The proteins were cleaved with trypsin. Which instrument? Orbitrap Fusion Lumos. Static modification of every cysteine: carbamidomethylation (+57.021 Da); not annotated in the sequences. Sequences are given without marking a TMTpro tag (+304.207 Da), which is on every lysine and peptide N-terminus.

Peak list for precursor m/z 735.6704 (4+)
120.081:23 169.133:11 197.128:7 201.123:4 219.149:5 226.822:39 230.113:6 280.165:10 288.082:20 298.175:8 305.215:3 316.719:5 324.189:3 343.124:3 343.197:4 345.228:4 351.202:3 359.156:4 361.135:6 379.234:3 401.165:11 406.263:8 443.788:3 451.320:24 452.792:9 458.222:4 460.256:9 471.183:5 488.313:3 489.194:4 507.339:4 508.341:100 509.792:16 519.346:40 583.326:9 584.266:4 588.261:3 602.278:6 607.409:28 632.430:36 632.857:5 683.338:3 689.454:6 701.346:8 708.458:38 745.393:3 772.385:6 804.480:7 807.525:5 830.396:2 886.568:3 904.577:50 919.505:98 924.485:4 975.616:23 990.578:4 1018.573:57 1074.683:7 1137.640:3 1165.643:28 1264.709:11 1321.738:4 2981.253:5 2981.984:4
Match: TIIGDDVFVGSDTQLVAPVTVGK
Assignment confidence: very high
Other candidates: none in contention
Mods: only the fixed ones; Molecular formula: C120[13C]14H221N27[15N]4O41; Calculated mass: 2938.6512 Da; Error: +0.4 ppm; Bond coverage: 18 of 22; Measured neutral mass: 2938.652 Da; Residues whose order the peaks leave open: S11-L15
What each peak is: y2 = 508.341, b6 = 919.505, b7 = 1018.573, y6 = 904.577, b2 = 519.346, y4 = 708.458, b3 = 632.430, y3 = 607.409, b8 = 1165.643, y1 = 451.320, y7 = 975.616, immonium F = 120.081, int GDD = 288.082, b9 = 1264.709, int PV-CO = 169.133, int IGDD = 401.165, int PVT-H2O = 280.165, y6^2+ = 452.792, int PVT = 298.175, b1 = 406.263, int PV = 197.128, y8 = 1074.683, b5 = 804.480, b4 = 689.454, int GSDT = 361.135, int TQ = 230.113, y5 = 807.525, int DTQL = 458.222, int VT = 201.123, int VGSD = 359.156, b10 = 1321.738, a7 = 990.578, int TQL = 343.197, whole tag = 305.215, y6-H2O^2+ = 443.788, y7^2+ = 488.313, a8 = 1137.640, y6-H2O = 886.568